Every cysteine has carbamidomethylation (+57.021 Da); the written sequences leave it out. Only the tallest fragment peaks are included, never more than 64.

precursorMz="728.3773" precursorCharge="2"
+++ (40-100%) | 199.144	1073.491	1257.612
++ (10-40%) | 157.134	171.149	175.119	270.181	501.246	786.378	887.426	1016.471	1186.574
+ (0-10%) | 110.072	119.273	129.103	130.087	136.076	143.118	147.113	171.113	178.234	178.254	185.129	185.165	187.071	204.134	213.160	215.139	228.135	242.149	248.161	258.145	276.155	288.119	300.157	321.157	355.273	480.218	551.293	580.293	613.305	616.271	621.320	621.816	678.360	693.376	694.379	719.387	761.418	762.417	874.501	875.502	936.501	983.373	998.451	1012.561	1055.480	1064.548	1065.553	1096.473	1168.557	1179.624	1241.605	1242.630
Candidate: VVAIGETGLDYYR
Confidence: 0.99
Chemical formula: C66H102N16O21
Mass error: -0.3 ppm
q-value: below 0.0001
Observed mass: 1454.740 Da
Order not shown by the fragments: G8-L9
Annotation: 175.119 is y(1) | 501.246 is y(3) | 616.271 is y(4) | 786.378 is y(6) | 887.426 is y(7) | 1016.471 is y(8) | 1073.491 is y(9) | 1186.574 is y(10) | 1257.612 is y(11) | 199.144 is b(2) | 270.181 is b(3) | 321.157 is y(2)-NH3 | 998.451 is y(8)-H2O | 1055.480 is y(9)-H2O | 1168.557 is y(10)-H2O | 171.149 is a(2) | 143.118 is internal VA-CO | 157.134 is internal AI-CO | 171.113 is internal VA | 185.129 is internal AI | 187.071 is internal GE | 242.149 is internal AIG | 288.119 is internal GET | 300.157 is internal IGE | 136.076 is imm(Y)

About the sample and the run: The sample is from Moorella thermoacetica ATCC 39073. Recorded for this sample: strain: ATCC 39073. Cleaved with trypsin. Setup: Orbitrap Fusion Lumos, HCD.